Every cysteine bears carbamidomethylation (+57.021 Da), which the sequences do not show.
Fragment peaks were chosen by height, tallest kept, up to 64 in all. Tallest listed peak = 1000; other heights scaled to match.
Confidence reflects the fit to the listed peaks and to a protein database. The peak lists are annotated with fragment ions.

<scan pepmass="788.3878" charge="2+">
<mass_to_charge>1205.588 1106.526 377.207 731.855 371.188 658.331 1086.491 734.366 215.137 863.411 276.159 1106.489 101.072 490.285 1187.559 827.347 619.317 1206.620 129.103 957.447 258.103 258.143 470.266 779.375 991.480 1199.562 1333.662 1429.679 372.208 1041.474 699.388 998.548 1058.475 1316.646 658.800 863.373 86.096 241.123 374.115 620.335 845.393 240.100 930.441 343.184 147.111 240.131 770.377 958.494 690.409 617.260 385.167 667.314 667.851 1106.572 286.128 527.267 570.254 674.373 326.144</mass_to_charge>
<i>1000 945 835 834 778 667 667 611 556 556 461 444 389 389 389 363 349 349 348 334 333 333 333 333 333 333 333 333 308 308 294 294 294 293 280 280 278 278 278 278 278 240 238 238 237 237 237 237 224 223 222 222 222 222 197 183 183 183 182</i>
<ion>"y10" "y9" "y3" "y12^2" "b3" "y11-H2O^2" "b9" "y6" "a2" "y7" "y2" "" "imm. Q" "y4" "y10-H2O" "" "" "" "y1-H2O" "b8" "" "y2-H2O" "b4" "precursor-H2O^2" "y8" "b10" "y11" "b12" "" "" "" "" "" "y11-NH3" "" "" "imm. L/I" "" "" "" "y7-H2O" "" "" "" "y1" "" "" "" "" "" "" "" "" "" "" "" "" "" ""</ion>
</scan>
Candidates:
* IEQVDKEDEITEK: 0.99
Molecular formula: C66H110N16O28; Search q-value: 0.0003; Taxon: Homo sapiens; Order not fixed by the main ion series: none

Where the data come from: Biological source: Homo sapiens. Sample details: strain: 201B7 induced pluripotent stem cell line (passage 32); material: cell lysate tryptic digest. enzyme=trypsin. Acquired on TripleTOF 5600.